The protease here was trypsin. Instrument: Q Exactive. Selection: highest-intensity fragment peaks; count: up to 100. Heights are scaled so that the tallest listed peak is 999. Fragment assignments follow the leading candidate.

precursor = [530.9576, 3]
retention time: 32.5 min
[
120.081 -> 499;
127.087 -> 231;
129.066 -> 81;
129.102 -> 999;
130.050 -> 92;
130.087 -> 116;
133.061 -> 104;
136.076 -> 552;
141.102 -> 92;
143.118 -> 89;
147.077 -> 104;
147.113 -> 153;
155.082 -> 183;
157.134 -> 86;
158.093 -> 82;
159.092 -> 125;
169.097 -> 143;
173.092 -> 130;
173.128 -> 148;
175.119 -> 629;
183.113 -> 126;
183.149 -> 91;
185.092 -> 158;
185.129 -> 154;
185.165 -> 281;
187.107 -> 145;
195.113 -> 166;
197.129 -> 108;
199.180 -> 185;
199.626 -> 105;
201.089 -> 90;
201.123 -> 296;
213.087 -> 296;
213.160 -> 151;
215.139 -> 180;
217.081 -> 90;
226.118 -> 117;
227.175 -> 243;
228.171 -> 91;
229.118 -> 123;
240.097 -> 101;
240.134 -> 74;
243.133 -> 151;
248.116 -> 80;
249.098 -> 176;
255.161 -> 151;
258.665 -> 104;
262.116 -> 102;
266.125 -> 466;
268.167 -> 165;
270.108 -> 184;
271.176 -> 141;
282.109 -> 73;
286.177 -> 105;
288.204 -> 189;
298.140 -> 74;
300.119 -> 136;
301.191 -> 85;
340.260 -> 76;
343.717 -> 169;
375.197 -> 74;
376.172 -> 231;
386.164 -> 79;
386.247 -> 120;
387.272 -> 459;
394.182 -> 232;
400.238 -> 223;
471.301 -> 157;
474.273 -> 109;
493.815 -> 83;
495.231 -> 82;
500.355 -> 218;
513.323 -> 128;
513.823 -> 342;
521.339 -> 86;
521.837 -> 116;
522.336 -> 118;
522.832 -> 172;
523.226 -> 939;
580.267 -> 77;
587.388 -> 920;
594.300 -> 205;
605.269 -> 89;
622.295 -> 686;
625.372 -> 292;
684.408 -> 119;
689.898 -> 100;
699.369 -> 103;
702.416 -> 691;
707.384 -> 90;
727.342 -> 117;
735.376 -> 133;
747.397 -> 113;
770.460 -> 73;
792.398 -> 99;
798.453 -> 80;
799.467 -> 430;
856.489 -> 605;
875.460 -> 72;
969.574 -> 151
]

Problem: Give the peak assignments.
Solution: y1 +R (175.119), y2 +L (288.204), y3 +V (387.272), y4 +I (500.355), y5 +S (587.388), y6 +D (702.416), y7 +P (799.467), y7++ (400.238), y8 +G (856.489), y9 +L (969.574), b2 +HQ (266.125), b3 +Q (394.182), b4 +E (523.226), b4++ (262.116), b5 +V (622.295), b6 +L (735.376), b7 +G (792.398), y1-NH3 (158.093), y2-NH3 (271.176), y6-H2O (684.408), b2-H2O (248.116), b2-NH3 (249.098), b3-H2O (376.172), b5-NH3 (605.269), a4 (495.231), a5 (594.300), a6 (707.384), int(GP-CO) (127.087), int(GP) (155.082), int(SI-CO) (173.128), int(SI-H2O) (183.113), int(PD-CO) (185.092), int(VL-CO) (185.165), int(SI) (201.123), int(PD) (213.087), int(VL) (213.160), int(EV) (229.118), int(LGP) (268.167), int(GPD) (270.108), int(PDS-H2O) (282.109), int(PDS) (300.119)

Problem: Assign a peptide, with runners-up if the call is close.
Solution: HQQEVLGPDSIVLR, 0.99